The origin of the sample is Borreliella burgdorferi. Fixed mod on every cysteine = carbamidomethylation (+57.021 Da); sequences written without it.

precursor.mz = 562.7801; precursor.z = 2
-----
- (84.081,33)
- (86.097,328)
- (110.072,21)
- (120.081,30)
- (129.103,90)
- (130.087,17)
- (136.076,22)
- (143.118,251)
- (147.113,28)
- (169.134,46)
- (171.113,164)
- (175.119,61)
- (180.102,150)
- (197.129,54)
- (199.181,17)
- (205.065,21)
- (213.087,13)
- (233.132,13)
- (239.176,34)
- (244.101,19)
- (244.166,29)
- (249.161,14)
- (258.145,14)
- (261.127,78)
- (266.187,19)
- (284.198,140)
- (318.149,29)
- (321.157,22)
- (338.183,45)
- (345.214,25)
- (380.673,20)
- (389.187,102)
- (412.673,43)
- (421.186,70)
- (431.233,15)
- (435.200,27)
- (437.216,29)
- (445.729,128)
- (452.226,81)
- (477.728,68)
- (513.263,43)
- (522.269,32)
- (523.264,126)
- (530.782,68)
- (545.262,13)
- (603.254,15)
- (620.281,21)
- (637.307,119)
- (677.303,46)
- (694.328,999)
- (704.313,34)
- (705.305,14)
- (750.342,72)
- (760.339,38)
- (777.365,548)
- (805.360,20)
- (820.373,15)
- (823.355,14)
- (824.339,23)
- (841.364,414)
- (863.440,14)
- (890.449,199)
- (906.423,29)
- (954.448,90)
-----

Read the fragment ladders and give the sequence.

The precursor has m/z 562.7801 and charge 2+, which gives a neutral mass of 1123.546 Da.

Series: y; read from: C-terminus; start: water plus a proton (19.018):
y1 175.119: +156.101 = R
y2 338.183: +163.064 = Y
y3 452.226: +114.043 = N
y4 523.264: +71.038 = A
y5 637.307: +114.043 = N
y6 694.328: +57.021 = G
y7 841.364: +147.036 = M(+15.99)
y8 954.448: +113.084 = L/I
From the last y ion to the intact peptide (MH+): 170.10 = a gap that fits A + V, or G + L/I (order open)

In the b series, reading runs from the N-terminus and begins at a proton (1.007):
b2 171.113: +170.106 = a gap that fits A + V, or G + L/I (order open)
b3 284.198: +113.085 = L/I
b4 431.233: +147.035 = M(+15.99)

That gives [gap 170.106]LM(ox)GNANYR; these steps do not settle the rest. Any L could be I.

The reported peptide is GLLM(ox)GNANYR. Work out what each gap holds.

170.106: GL, 170.106 by calculation
Its calculated mass is 1123.544 Da, and the precursor gives 1123.546.

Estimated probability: 99%
Identified fragments: 86.10 is immonium L/I, 136.08 is immonium Y, 143.12 is a2, 171.11 is b2, 175.12 is y1, 205.07 is internal M(ox)G, 233.13 is internal LM(ox)-CO, 261.13 is internal LM(ox), 266.19 is b3-H2O, 284.20 is b3, 318.15 is internal LM(ox)G, 321.16 is y2-NH3, 338.18 is y2, 389.19 is y7-CH4SO^2, 412.67 is y7-NH3^2, 421.19 is y7^2, 431.23 is b4, 435.20 is y3-NH3, 445.73 is y8-CH4SO^2, 452.23 is y3, 477.73 is y8^2, 523.26 is y4, 530.78 is precursor-CH4SO^2, 620.28 is y5-NH3, 637.31 is y5, 677.30 is y6-NH3, 694.33 is y6, 777.37 is y7-CH4SO, 824.34 is y7-NH3, 841.36 is y7, 890.45 is y8-CH4SO, 954.45 is y8